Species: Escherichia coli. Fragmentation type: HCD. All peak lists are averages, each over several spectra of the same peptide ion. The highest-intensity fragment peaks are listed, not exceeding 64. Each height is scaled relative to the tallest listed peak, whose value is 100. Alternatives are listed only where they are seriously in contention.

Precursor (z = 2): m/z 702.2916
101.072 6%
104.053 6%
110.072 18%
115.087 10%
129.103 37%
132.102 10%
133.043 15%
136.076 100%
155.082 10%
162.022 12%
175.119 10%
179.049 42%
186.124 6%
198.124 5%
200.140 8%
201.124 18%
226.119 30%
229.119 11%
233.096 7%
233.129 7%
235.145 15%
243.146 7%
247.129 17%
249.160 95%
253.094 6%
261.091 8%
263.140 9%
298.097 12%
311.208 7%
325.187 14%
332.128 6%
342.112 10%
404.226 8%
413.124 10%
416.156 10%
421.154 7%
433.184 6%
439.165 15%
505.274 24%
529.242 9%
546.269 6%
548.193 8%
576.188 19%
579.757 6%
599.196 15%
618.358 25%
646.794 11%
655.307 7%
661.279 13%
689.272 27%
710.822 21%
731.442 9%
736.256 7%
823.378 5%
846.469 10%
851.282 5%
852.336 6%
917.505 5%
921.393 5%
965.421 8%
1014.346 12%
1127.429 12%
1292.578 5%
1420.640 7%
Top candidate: LYIYDHC(cam)PYC(cam) (firm, 99%)
Molecular formula: C64H86N14O18S2
From protein: Glutaredoxin 2 (grxB, P0AC59)
Residues: 3-12
Fragment ions: {"y1": 179.05, "y2": 342.11, "y3": 439.17, "y4": 599.20, "y5": 736.26, "y6": 851.28, "y7": 1014.35, "y8": 1127.43, "b7": 965.42, "y3-H2O": 421.15, "a2": 249.16, "internal-DHC(cam)": 413.12, "internal-YDH": 416.16, "internal-IYDH": 529.24, "internal-YDHC(cam)": 576.19, "imm. H": 110.07, "imm. C(cam)": 133.04, "imm. Y": 136.08}